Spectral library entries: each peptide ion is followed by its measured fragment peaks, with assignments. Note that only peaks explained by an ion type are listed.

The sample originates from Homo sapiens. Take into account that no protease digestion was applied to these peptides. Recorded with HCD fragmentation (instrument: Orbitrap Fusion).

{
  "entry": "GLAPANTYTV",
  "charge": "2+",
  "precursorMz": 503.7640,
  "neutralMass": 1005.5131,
  "mz": [86.096,118.086,136.076,141.102,143.118,169.097,171.113,186.087,198.087,201.123,216.098,219.134,237.123,242.150,265.118,283.140,384.188,410.240,465.235,483.245,494.759,524.284,547.251,607.320,625.331,648.299,747.367,765.377,770.383,771.369,788.393,818.404,836.414,871.430,872.421,889.441],
  "int": [685,645,568,127,995,248,999,59,57,103,71,839,72,513,80,358,212,59,54,83,159,126,108,68,112,126,233,660,98,143,251,109,120,135,143,349],
  "annotation": ["immonium L/I","y1","immonium Y","AP-CO internal","a2","AP internal","b2","AN internal","NT-H2O internal","y2-H2O","NT internal","y2","TY-CO internal","b3","TY internal","PAN internal","PANT internal","b5","y4-H2O","y4","precursor-H2O^2+","b6","PANTY internal","b7-H2O","b7","PANTYT internal","y7-H2O","y7","b8-H2O","b8-NH3","b8","y8-H2O","y8","b9-H2O","b9-NH3","b9"]
}
Certainty: firm, 99%

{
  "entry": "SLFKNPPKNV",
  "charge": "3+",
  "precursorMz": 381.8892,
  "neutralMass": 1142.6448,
  "mz": [84.081,86.096,87.055,118.086,120.081,173.129,201.124,226.156,276.171,277.669,323.208,340.198,348.191,360.224,375.884,376.213,390.215,437.253,456.767,457.277,463.759,472.272,504.785,513.790,554.330,590.330,668.372],
  "int": [770,684,163,118,454,999,213,123,126,153,85,61,44,50,145,113,78,67,56,152,60,524,67,241,244,133,62],
  "annotation": ["immonium K-NH3","immonium L/I","immonium N","y1","immonium F","a2","b2","PK internal","FK internal","y5^2+","PPK internal","KNP internal","b3","y3","precursor-H2O^3+","precursor-NH3^3+","FKN internal","KNPP internal","b8^2+","y4","y8-NH3^2+","y8^2+","b9-H2O^2+","b9^2+","y5","b5","y6"]
}
Certainty: firm, 99%

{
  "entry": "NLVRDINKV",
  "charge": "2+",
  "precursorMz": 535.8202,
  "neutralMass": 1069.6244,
  "mz": [84.081,86.096,87.055,88.039,112.087,200.139,228.134,246.181,527.308,581.305,598.331,683.419,711.415,726.425,744.437,797.464,825.458,843.500],
  "int": [859,999,97,121,86,571,233,174,439,91,387,100,189,193,81,113,544,193],
  "annotation": ["immonium K-NH3","immonium L/I","a1","immonium D","immonium R-NH3","a2","b2","y2","precursor-NH3^2+","b5-NH3","b5","a6","b6","y6-H2O","y6","a7","b7","y7"]
}
Certainty: firm, 99%

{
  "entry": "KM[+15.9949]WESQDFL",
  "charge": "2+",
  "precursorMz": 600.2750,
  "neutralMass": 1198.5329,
  "mz": [86.096,120.081,132.102,159.092,279.171,398.220,461.194,534.727,591.267,678.292,806.352,857.380,921.378,1068.445],
  "int": [356,874,162,999,165,79,81,323,225,83,105,159,673,198],
  "annotation": ["immonium L/I","immonium F","y1","immonium W","y2","b3-CH4SO","b7^2+","b8^2+","b4","b5","b6","b7-CH4SO","b7","b8"]
}
Certainty: firm, 98%